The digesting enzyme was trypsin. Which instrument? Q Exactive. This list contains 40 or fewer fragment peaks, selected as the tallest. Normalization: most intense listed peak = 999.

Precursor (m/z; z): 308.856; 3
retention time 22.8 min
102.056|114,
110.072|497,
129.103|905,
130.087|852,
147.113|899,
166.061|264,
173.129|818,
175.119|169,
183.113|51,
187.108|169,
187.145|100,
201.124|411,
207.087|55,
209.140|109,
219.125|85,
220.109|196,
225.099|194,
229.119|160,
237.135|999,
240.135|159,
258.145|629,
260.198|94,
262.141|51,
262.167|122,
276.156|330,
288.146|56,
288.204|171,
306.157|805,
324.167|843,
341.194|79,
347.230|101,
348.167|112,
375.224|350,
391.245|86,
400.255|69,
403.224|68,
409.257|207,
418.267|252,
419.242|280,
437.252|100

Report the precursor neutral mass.
923.546 Da. Working: subtract the proton mass 1.00728 from the m/z, then multiply by 3.

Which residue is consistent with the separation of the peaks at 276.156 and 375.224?
Difference 99.068, in line with valine (V) (residue mass 99.068).

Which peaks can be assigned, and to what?
237.135 b2
129.103 y1-H2O
147.113 y1
130.087 y1-NH3
324.167 b3
173.129 internal SI-CO
306.157 b3-H2O
258.145 y2-H2O
110.072 immonium H
201.124 internal SI
375.224 y3
276.156 y2
419.242 b4-H2O
409.257 a4
225.099 internal HS
229.119 internal VE
102.056 immonium E
209.140 a2
437.252 b4
207.087 internal HS-H2O
183.113 internal SI-H2O

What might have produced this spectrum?
VHSIIVEK - 0.99

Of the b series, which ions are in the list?
b2, b3 and b4.